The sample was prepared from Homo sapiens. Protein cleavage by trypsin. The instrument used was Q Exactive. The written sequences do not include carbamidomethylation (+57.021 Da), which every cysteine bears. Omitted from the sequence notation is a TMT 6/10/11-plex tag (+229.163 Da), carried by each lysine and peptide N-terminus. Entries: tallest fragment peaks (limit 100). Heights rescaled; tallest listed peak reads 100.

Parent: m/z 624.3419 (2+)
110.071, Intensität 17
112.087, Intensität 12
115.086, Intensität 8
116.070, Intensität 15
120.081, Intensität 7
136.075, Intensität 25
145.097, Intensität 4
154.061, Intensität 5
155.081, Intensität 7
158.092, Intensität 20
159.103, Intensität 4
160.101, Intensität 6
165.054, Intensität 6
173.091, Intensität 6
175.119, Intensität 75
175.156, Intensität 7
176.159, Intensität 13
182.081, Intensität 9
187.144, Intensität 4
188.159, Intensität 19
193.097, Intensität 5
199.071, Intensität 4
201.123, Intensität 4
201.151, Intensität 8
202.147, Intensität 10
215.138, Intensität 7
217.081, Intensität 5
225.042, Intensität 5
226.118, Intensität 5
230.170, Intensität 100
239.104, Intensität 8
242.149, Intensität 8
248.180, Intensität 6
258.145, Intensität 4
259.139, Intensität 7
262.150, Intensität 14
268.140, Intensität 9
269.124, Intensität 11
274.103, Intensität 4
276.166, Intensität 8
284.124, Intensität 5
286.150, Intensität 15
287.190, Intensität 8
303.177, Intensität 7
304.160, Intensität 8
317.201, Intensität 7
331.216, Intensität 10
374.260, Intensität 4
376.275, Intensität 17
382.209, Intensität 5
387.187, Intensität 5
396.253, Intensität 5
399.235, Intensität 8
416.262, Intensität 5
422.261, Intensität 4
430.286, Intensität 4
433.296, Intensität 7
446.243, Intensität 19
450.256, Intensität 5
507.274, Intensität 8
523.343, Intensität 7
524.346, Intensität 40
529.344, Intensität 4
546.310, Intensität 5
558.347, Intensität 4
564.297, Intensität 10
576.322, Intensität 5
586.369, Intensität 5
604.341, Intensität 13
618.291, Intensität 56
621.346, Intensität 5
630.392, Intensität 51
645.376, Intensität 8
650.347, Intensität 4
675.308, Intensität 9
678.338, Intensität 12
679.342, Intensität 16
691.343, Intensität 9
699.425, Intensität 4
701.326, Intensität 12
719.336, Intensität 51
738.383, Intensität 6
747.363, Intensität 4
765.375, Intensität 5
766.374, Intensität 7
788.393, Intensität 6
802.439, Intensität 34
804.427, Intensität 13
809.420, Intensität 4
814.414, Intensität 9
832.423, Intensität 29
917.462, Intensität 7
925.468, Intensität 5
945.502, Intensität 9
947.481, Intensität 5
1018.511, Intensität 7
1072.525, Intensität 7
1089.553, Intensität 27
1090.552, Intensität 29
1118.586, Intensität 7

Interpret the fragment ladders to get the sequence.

Precursor m/z 624.3419, charge 2+, neutral mass 1246.669 Da.

y-ion series, C-terminus onward, starting at 19.018 (water plus a proton):
y1 175.119: +156.101 = R
y2 303.177: +128.058 = Q
y3 416.262: +113.085 = L/I
y4 529.344: +113.082 = L/I
y5 630.392: +101.048 = T
y7 802.439: +172.047 = possibly D + G
y8 917.462: +115.023 = D
Intact peptide (MH+) less the final y ion: 330.21 = T with the terminal +229.16

The b ions, taken from the N-terminus, build up from a proton (1.007):
b1 331.216: +330.209 = T with the terminal +229.16
b2 446.243: +115.027 = D
b4 618.291: +172.048 = possibly D + G
b5 719.336: +101.045 = T
b6 832.423: +113.087 = L/I
b7 945.502: +113.079 = L/I
Step from the final b ion to the whole peptide (MH+ - H2O): 284.16 = possibly Q + R

Result: TD{172.048}TLLQR, incomplete where a mass is shown. L is written for L/I.

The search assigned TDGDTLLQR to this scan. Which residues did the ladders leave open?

The gap of 172.048 is GD, calculated 172.048.
The whole peptide comes to 1246.672 Da, against 1246.669 measured.

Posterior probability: 99%
Interpreted peaks:
- 112.087: imm(R-NH3)
- 158.092: y1-NH3
- 175.119: y1
- 230.170: intact tag
- 274.103: internal-GDT
- 286.150: y2-NH3
- 303.177: y2
- 331.216: b1
- 387.187: internal-GDTL
- 399.235: y3-NH3
- 416.262: y3
- 446.243: b2
- 529.344: y4
- 618.291: b4
- 630.392: y5
- 691.343: a5
- 701.326: b5-H2O
- 719.336: b5
- 802.439: y7
- 804.427: a6
- 814.414: b6-H2O
- 832.423: b6
- 917.462: y8
- 945.502: b7